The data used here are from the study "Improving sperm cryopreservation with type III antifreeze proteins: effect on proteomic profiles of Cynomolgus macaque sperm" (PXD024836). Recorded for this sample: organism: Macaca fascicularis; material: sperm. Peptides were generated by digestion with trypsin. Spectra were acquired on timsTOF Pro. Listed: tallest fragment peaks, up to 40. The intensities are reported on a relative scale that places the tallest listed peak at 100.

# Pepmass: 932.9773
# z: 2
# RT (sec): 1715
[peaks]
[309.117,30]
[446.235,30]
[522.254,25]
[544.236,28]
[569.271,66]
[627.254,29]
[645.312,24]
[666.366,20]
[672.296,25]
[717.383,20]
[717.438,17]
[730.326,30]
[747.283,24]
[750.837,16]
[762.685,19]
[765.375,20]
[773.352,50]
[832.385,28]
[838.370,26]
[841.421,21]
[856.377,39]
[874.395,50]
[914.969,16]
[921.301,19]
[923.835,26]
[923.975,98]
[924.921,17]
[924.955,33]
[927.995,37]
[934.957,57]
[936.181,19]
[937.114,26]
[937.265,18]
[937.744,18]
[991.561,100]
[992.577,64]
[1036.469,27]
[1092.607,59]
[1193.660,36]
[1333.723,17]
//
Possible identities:
1) TGFQTHTTPVLLAHGER	high
Mods: none; Mass error: -10.2 ppm; Peptide ends: one end was not made by the enzyme
Ion assignments: 569.271 = y5; 991.561 = y9; 1092.607 = y10; 1193.660 = y11; 672.296 = b6; 773.352 = b7; 874.395 = b8; 856.377 = b8-H2O; 923.975 = p-H2O²⁺